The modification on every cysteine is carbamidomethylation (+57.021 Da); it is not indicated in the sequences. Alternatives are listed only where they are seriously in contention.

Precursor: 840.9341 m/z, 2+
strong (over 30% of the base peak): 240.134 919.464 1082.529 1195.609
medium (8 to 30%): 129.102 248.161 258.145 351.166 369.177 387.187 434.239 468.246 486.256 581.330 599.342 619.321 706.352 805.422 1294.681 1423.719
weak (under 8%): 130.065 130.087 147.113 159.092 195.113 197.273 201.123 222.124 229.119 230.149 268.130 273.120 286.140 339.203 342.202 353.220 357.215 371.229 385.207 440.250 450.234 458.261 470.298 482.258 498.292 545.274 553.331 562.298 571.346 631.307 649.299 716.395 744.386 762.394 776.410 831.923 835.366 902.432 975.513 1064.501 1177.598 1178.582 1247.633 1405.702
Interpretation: EKEVIYNVSGQWTK
Estimated probability: 0.99
Modified residues: none; Molecular formula: C76H117N19O24; Precursor mass error: +1.0 ppm; Cleavages seen: 13 of 13; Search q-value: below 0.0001; Protein: Oxysterol-binding protein (SMACR_04218, A0A8S8ZQZ7); Location: 249-262; Residues whose order the peaks leave open: none
Annotated peaks:
129.102: y1-H2O
130.087: y1-NH3
147.113: y1
159.092: Imm-W
201.123: int(EV-CO)
229.119: int(EV)
230.149: a2
240.134: b2-H2O
248.161: y2
258.145: b2
273.120: int(SGQ)
339.203: int(KEV-H2O)
342.202: int(EVI)
357.215: int(KEV)
369.177: b3-H2O
387.187: b3
434.239: y3
458.261: a4
468.246: b4-H2O
470.298: int(KEVI)
486.256: b4
545.274: y4-NH3
562.298: y4
571.346: a5
581.330: b5-H2O
599.342: b5
619.321: y5
706.352: y6
744.386: b6-H2O
776.410: y13^2
805.422: y7
831.923: precursor-H2O^2
902.432: y8-NH3
919.464: y8
975.513: b8
1082.529: y9
1177.598: y10-H2O
1178.582: y10-NH3
1195.609: y10
1247.633: b11
1294.681: y11
1405.702: y12-H2O
1423.719: y12

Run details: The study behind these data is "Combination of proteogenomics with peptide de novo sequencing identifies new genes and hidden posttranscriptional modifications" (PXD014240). Biological source: Sordaria macrospora. Conditions of this sample: strain: R19027 (wild type); genotype: wild type; genome: PRJNA391581; material: mycelium; time: 7 days; medium: BMM liquid medium; method: trypsin digestion, pH 8. Cleavage enzyme: trypsin.